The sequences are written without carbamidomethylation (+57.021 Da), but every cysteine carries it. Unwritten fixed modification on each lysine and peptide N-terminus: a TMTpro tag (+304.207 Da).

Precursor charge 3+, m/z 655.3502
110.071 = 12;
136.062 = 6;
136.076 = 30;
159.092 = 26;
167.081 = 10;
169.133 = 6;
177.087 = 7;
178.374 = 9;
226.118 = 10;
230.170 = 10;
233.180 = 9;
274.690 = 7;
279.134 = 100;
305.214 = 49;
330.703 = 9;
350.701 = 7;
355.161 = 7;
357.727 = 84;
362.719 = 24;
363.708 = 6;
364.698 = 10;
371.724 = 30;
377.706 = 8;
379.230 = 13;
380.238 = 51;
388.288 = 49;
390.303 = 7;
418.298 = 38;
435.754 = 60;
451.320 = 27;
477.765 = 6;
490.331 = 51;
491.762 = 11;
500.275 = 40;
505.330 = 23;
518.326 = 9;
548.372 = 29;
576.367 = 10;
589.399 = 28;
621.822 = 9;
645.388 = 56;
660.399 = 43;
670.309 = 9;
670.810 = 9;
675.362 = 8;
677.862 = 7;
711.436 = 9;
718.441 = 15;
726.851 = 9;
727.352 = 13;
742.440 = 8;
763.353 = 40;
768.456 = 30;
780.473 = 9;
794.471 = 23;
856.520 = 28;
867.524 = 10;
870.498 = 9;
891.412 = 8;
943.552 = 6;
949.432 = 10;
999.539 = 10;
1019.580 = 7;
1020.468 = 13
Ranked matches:
1) LSAS(ph)PQEVGKPY: near certain
Mods: phosphorylation on S4 | Elemental formula: C73[13C]14H141N16[15N]4O28P | Monoisotopic mass: 1963.0313 Da | Mass error: -1.3 ppm | Matched intensity: 37% | Cleavages seen: 7 of 11 | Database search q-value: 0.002 | Protein: Reticulon-4 (Rtn4, Q99P72) | Position in protein: 765-776 | Termini: one end was not made by the enzyme
Assigned peaks:
136.08: imm. Y
279.13: y2
305.21: intact tag
355.16: internal PQE
390.30: a1
418.30: b1
505.33: b2
548.37: a3
576.37: b3
589.40: internal VGK
645.39: b4-H3PO4
711.44: y3
718.44: internal EVGK
742.44: b5-H3PO4
768.46: y4
794.47: b10-H3PO4(2+)
867.52: y5
870.50: b6-H3PO4
943.55: internal PQEVGK
999.54: b7-H3PO4

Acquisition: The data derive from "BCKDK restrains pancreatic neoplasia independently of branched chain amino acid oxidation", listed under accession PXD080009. This sample is of Mus musculus origin. Sample conditions: material: pancreas tissue; extract: phosphopeptide enrichment (Fe-NTA). Proteins were subjected to digestion with trypsin. Acquisition details: instrument Orbitrap Fusion Lumos, fragmentation HCD.